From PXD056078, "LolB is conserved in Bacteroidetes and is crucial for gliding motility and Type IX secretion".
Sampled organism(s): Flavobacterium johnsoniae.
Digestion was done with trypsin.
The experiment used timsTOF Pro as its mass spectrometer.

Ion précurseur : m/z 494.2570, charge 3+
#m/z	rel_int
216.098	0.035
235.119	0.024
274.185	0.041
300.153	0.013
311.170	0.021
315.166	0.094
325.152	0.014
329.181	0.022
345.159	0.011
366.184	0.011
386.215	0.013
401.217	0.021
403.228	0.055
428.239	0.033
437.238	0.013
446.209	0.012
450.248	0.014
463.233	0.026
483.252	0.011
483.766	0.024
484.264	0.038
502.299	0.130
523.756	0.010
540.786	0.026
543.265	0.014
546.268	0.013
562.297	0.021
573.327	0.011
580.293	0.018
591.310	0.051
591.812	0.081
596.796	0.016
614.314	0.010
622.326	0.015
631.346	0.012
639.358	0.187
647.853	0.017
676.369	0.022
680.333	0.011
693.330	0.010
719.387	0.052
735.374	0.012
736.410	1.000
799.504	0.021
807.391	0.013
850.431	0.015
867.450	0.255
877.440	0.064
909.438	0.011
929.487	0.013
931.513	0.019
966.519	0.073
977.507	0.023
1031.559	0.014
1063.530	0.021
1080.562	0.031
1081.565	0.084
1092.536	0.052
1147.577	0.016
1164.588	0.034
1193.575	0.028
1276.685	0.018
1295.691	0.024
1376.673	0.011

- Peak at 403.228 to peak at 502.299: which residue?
  Spacing 99.071 -> valine (V), residue mass 99.068.

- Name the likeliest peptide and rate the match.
  - DALTNVMPHVEVR | very high

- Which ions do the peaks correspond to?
  216.098 -> internal TN; 235.119 -> internal PH; 274.185 -> y2; 300.153 -> b3; 311.170 -> internal LTN-H2O; 315.166 -> internal TNV; 329.181 -> internal LTN; 345.159 -> internal NVM; 403.228 -> y3; 446.209 -> internal TNVM; 463.233 -> internal PHVE; 483.766 -> y8++; 502.299 -> y4; 540.786 -> y9++; 562.297 -> internal PHVEV; 591.310 -> y10++; 614.314 -> b6; 622.326 -> y5-NH3; 639.358 -> y5; 647.853 -> y11++; 719.387 -> y6-NH3; 736.410 -> y6; 850.431 -> y7-NH3; 867.450 -> y7; 966.519 -> y8; 1063.530 -> y9-NH3; 1080.562 -> y9; 1164.588 -> y10-NH3; 1276.685 -> y11-H2O